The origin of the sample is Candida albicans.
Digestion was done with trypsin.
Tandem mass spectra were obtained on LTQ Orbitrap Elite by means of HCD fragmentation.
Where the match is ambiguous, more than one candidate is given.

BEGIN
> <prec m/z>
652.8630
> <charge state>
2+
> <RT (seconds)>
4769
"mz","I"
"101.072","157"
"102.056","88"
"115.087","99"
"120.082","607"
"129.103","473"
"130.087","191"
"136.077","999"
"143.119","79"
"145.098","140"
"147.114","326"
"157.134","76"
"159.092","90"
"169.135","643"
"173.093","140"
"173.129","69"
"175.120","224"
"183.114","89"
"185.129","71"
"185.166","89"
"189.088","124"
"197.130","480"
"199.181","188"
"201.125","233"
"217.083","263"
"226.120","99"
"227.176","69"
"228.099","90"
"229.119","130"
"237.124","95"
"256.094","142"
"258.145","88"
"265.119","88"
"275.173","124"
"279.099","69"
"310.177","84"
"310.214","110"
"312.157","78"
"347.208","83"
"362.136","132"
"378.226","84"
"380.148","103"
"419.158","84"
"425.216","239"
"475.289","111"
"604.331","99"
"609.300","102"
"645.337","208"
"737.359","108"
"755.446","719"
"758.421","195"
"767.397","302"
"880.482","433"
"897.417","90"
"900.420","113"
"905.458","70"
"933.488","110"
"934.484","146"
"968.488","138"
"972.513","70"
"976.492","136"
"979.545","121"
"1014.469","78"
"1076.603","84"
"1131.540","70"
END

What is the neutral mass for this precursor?
1303.711 Da, which is the difference m/z − 1.00728 multiplied by 2.

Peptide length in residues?
It has 11 residues.

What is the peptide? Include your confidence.
LDPVIYESIQK, very high

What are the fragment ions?
imm. Y (136.077); y1-H2O (129.103); y7 (880.482); y1 (147.114); y6 (767.397); a2 (201.125); y1-NH3 (130.087); imm. Q (101.072); internal YES-H2O (362.136); b2 (229.119); y2 (275.173); y8 (979.545); y4 (475.289); internal PVI (310.214); internal YES (380.148); y5 (604.331); y2-NH3 (258.145); imm. E (102.056); y9 (1076.603); internal DPV (312.157)
Apparently also in the isolation window: AAFNYQFDATR, 2+, precursor 652.31. Ions: y1 (175.120); y3 (347.208); y5 (609.300); y6 (737.359); y7 (900.420); y8 (1014.469)